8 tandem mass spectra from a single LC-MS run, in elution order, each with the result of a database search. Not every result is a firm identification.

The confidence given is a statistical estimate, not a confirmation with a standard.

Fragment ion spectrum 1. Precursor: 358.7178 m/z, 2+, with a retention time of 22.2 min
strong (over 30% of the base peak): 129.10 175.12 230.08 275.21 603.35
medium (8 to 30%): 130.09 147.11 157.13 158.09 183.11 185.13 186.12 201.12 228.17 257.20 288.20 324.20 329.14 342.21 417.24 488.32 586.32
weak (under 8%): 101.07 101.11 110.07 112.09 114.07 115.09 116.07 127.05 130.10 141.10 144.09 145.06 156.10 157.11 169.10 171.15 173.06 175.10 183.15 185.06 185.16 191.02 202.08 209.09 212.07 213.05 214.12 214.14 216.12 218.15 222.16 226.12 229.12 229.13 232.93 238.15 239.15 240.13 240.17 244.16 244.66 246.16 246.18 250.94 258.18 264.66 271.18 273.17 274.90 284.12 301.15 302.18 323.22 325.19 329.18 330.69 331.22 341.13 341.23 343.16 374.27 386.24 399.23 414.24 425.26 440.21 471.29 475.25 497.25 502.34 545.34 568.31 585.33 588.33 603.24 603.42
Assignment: no peptide assigned
Observed mass: 715.421 Da

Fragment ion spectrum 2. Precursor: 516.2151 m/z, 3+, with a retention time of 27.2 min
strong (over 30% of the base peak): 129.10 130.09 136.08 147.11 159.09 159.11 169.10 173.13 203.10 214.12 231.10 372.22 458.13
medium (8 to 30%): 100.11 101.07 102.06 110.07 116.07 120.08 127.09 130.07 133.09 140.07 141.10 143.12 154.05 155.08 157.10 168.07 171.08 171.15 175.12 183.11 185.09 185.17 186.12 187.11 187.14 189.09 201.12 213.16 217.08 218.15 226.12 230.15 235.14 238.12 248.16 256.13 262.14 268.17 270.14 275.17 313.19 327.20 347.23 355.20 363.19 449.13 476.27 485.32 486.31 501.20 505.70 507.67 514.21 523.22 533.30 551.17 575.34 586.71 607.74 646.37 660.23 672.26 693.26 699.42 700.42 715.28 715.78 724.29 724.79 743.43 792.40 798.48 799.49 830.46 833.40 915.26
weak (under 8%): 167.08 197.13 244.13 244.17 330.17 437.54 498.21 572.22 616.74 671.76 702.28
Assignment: VSEADSSNADWVTK, carrying a calcium ion in place of two protons (+37.947 Da) at an undetermined site - 0.90
Protein match: Complement factor B (CFB, P00751) | Observed mass: 1545.623 Da
Peak assignments: y1-H2O = 129.10, y1 = 147.11, y1-NH3 = 130.09, a2 = 159.11, b2-H2O = 169.10, immonium W = 159.09, y2 = 248.16, immonium E = 102.06, y13++ isotope = 724.79, y13++ = 724.29, b2 = 187.11, y13-NH3++ = 715.78, y9++ = 523.22, y13-H2O++ = 715.28, y4 = 533.30, y9-H2O++ = 514.21, y2-H2O = 230.15, y2-NH3++ = 116.07, y12-NH3++ = 672.26, y11-NH3++ = 607.74, y3 = 347.23, y12-H2O++ = 671.76, y10-NH3++ = 572.22

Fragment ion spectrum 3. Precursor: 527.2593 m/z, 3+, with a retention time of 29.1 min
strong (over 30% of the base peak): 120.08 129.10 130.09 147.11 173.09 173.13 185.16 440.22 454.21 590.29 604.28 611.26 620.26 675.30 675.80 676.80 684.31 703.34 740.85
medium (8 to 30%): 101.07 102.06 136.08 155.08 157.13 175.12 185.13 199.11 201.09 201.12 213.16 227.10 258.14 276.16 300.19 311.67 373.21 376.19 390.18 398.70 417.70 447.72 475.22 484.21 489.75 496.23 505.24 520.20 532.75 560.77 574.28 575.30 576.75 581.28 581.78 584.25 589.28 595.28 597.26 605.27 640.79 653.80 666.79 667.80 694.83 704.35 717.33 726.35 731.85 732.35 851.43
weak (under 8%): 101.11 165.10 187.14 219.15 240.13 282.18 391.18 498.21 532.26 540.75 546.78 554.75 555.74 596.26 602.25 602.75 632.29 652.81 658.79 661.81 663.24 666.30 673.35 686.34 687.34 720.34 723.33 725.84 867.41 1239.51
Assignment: VLSLAQEQVGGSPEK with a calcium ion in place of two protons (+37.947 Da) (unlocalised) - 0.90
Observed mass: 1578.756 Da
Peak assignments: a2 = 185.16, y1-NH3 = 130.09, y1-H2O = 129.10, y1 = 147.11, y13++ = 684.31, y14++ = 740.85, y13-H2O++ isotope = 675.80, y13-H2O++ = 675.30, b2 = 213.16, y14-H2O++ isotope = 732.35, y3 = 373.21, y14-H2O++ = 731.85, immonium E = 102.06, y2-H2O = 258.14, y6 = 574.28, y2 = 276.16, y11++ = 584.25, b3 = 300.19, immonium Q = 101.07, y12++ = 640.79, b3-H2O = 282.18, immonium K = 101.11, y7 = 673.35

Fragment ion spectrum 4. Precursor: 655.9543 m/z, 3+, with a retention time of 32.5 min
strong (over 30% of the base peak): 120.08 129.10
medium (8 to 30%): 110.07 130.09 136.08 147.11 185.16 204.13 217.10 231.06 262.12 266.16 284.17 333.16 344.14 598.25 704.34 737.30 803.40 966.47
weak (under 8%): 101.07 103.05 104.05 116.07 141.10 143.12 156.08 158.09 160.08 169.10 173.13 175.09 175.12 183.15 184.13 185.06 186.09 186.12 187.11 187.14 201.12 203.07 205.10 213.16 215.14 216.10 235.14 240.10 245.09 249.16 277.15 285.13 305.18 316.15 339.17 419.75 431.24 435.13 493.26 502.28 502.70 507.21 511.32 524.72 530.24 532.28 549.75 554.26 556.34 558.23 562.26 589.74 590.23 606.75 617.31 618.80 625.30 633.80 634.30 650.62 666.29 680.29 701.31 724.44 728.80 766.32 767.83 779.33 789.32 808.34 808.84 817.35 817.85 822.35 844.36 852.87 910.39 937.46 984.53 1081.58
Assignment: FNAVLTNPQGDYDTSTGK, carrying a calcium ion in place of two protons (+37.947 Da) at an undetermined site - 0.40
Observed mass: 1964.841 Da
Peak assignments: immonium F = 120.08, y1-H2O = 129.10, immonium Y = 136.08, y1 = 147.11, y2 = 204.13, y1-NH3 = 130.09, b2 = 262.12, b3 = 333.16, y5 = 493.26, y2-H2O = 186.12, y3 = 305.18, b2-NH3 = 245.09, y15++ isotope = 817.85, y2-NH3 = 187.11, y16++ = 852.87, immonium Q = 101.07, y15-NH3++ = 808.84, y16-NH3++ = 844.36, y15++ = 817.35, y15-H2O++ = 808.34

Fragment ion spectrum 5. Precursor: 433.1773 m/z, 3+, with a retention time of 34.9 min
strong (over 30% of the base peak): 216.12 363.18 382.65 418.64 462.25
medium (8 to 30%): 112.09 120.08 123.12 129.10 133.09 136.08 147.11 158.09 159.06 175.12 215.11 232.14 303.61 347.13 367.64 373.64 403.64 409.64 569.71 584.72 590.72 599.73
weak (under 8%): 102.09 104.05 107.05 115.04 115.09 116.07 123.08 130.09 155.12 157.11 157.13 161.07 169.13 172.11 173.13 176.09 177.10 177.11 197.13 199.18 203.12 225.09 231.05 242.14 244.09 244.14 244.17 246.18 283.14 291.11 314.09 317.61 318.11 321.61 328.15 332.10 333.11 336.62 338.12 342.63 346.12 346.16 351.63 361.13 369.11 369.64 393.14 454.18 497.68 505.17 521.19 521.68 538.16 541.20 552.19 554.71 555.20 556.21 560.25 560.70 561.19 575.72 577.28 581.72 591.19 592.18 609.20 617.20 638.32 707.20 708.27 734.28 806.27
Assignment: VGFYESDVMGR + a calcium ion in place of two protons (+37.947 Da) (site open) - 0.90
Protein match: Alpha-2-macroglobulin (A2M, P01023) | Observed mass: 1296.510 Da
Peak assignments: y3 = 363.18, y4 = 462.25, immonium F = 120.08, y1 = 175.12, immonium Y = 136.08, y2 = 232.14, y10++ = 599.73, y1-NH3 = 158.09, a2 = 129.10, y10-H2O++ = 590.72, y2-NH3 = 215.11, immonium R-NH3 = 112.09, immonium M = 104.05, y5-NH3 = 560.25, y5 = 577.28, y8++ = 497.68, y1-H2O = 157.11

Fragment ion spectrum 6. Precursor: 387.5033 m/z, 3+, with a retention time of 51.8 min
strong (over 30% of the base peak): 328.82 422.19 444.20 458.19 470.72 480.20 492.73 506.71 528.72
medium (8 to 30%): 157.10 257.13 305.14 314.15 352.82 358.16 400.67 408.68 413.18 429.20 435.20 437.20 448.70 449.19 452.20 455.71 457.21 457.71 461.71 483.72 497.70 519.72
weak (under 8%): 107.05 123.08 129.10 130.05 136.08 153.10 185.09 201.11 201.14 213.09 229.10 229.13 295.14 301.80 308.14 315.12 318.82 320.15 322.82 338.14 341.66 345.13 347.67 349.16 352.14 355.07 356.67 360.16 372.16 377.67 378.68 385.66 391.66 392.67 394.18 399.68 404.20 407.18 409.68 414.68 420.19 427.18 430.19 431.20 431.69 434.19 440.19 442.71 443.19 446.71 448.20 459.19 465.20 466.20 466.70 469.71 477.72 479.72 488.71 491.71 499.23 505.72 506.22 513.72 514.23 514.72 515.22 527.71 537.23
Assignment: no confident match
Observed mass: 1159.488 Da

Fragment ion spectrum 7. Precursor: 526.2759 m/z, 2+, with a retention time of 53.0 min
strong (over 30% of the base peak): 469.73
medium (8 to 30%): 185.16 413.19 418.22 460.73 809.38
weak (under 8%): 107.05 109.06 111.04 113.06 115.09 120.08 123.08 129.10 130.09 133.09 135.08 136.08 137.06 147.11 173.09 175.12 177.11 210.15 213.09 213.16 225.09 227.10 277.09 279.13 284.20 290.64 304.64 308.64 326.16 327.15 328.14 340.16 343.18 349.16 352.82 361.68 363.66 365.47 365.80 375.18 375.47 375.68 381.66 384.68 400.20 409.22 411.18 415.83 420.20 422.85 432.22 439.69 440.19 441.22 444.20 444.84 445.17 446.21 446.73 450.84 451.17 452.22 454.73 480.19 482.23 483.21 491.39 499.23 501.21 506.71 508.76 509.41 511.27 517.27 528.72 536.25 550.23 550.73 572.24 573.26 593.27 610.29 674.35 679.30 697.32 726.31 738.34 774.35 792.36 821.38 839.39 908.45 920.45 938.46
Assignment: unassigned
Observed mass: 1050.537 Da

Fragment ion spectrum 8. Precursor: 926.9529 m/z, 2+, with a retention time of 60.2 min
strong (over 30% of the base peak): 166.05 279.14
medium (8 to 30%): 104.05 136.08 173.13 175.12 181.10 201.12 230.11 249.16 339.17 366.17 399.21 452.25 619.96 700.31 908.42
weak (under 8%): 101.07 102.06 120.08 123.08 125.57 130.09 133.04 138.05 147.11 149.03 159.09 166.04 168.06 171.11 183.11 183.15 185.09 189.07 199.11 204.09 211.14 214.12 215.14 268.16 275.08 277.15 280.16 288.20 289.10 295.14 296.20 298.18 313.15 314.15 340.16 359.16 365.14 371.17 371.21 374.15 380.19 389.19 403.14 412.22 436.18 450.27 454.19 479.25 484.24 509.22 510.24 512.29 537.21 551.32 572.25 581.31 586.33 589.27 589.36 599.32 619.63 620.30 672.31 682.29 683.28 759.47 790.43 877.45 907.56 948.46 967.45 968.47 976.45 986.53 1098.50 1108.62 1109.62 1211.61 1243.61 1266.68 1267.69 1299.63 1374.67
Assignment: IYPTVNC(+57.02)QPLGMISLM(+15.99) - 0.75
Observed mass: 1851.891 Da
Peak assignments: y1 = 166.05, y2 = 279.14, immonium Y = 136.08, y3 = 366.17, PTVNC(+57.02)Q internal = 700.31, immonium M = 104.05, a2 = 249.16, PLGM internal = 399.21, b2 = 277.15, b8 = 976.45, PTV-H2O internal = 280.16, y8 = 877.45, immonium Q = 101.07, NC(+57.02)Q internal = 403.14, PTVN internal = 412.22, PLGMI internal = 512.29, y2-CH4SO = 215.14, y4 = 479.25, PLG internal = 268.16, PLGMIS internal = 599.32, y1-CH4SO = 102.06, PTV internal = 298.18, b11 = 1243.61, immonium C(cam) = 133.04, PTVNC(+57.02) internal = 572.25, b12 = 1374.67, VNC(+57.02) internal = 374.15, GMIS internal = 389.19, a8 = 948.46

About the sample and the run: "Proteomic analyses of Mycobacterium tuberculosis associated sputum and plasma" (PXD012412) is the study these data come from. The study covers Mycobacterium tuberculosis and Homo sapiens. Proteomic survey of sputum and blood plasma from people with active tuberculosis, latent tuberculosis and healthy individuals, aiming to find biomarkers that distinguish infection outcomes. Sample conditions: material: blood plasma; extract: FASP tryptic digest. The digest was prepared with trypsin. Setup: Q Exactive, HCD.